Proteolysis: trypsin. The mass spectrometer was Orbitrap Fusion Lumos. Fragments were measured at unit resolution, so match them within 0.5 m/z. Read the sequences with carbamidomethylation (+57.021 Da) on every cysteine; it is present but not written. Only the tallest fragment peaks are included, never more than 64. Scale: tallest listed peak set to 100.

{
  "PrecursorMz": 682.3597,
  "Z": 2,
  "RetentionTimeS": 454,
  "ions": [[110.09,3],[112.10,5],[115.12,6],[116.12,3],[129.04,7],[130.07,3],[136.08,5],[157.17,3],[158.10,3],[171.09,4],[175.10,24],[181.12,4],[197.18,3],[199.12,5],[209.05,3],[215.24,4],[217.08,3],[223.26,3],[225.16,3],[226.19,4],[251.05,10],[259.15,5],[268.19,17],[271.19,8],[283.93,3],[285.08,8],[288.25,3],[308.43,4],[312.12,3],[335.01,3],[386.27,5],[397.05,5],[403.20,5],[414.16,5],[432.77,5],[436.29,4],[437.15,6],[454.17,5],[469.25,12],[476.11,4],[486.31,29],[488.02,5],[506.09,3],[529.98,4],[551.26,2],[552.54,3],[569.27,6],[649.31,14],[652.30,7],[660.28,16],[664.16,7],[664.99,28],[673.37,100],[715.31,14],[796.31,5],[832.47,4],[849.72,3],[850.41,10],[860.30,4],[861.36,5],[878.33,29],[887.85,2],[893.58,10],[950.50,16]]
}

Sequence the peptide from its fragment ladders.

Precursor m/z 682.3597, charge 2+, neutral mass 1362.705 Da.

The y ions, taken from the C-terminus, build up from water plus a proton (19.018):
y1 175.10: +156.08 = R
y2 288.25: +113.15 = L/I
y4 486.31: +198.06 = a gap that may be P + T, or V + V (this step gives no order)
y5 649.31: +163.00 = Y
y6 796.31: +147.00 = F
y7 893.58: +97.27 = P
y8 950.50: +56.92 = G
Delta mass, final y ion to intact peptide (MH+): 413.21 = a gap of unknown composition

From the N-terminus, the b series, with one proton (1.007) as its origin:
b2 285.08: +284.07 = a gap that may be F + H, or H + M(+15.99), or K/Q + R (this step gives no order)
b3 414.16: +129.08 = E
b ion 715.31: +301.15 = a gap that may be D + W (this step gives no order)
b ion 878.33: +163.02 = Y

Reading, N- to C-terminus: [284.07]EGPFY[198.06]LR (unresolved stretches are given as masses). Each L may be isoleucine.

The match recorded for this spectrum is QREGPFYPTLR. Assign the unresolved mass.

QR accounts for the 284.07 gap (calc. 284.160).
PT accounts for the 198.06 gap (calc. 198.100).
The whole peptide comes to 1362.704 Da, against 1362.705 measured.

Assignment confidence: confident
Fragment ions:
| m/z | ion |
|---|---|
| 175.10 | y1 |
| 288.25 | y2 |
| 486.31 | y4 |
| 649.31 | y5 |
| 796.31 | y6 |
| 893.58 | y7 |
| 950.50 | y8 |
| 285.08 | b2 |
| 414.16 | b3 |
| 715.31 | b6 |
| 878.33 | b7 |
| 157.17 | y1-H2O |
| 158.10 | y1-NH3 |
| 271.19 | y2-NH3 |
| 469.25 | y4-NH3 |
| 268.19 | b2-NH3 |
| 454.17 | b4-NH3 |
| 551.26 | b5-NH3 |
| 860.30 | b7-H2O |
| 861.36 | b7-NH3 |
| 386.27 | a3 |
| 850.41 | a7 |
| 673.37 | parent-H2O^2+ |
| 136.08 | imm Y |